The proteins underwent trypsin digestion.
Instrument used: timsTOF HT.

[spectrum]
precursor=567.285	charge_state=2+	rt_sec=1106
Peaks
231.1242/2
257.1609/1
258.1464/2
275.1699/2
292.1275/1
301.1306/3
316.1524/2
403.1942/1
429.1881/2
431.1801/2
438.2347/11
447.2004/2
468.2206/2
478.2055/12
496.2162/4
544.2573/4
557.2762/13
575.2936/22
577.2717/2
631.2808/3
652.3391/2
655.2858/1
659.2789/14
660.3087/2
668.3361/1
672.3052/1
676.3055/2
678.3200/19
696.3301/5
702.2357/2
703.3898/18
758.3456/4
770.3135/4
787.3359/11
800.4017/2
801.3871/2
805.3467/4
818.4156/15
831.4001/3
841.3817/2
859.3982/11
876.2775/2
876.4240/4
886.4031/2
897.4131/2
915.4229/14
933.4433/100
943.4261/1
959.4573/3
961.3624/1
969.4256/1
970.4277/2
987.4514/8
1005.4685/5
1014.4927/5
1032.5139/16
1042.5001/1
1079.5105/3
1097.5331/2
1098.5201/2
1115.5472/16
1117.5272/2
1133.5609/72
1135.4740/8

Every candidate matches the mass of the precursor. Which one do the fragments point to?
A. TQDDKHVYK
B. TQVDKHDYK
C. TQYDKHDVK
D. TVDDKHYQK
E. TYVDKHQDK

Choice D, TVDDKHYQK. Tally of matched b and y ions: 2 for A, 3 for B, 2 for C, 12 for D and 2 for E.

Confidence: 99%
Identified fragments:
- y2+, 275.1699
- y3+, 438.2347
- y4+, 575.2936
- y5+, 703.3898
- y6+, 818.4156
- y7+, 933.4433
- y8+, 1032.5139
- b3+, 316.1524
- b4+, 431.1801
- b6+, 696.3301
- b7+, 859.3982
- b8+, 987.4514
- y2-H2O+, 257.1609
- y2-NH3+, 258.1464
- y6-H2O+, 800.4017
- y6-NH3+, 801.3871
- y7-H2O+, 915.4229
- y8-H2O+, 1014.4927
- b6-H2O+, 678.3200
- b7-H2O+, 841.3817
- b8-NH3+, 970.4277
- a6+, 668.3361
- a7+, 831.4001
- a8+, 959.4573
- prec+, 1133.5609
- internal YQ, 292.1275
- internal HY, 301.1306
- internal HYQ, 429.1881
- internal DDKH, 496.2162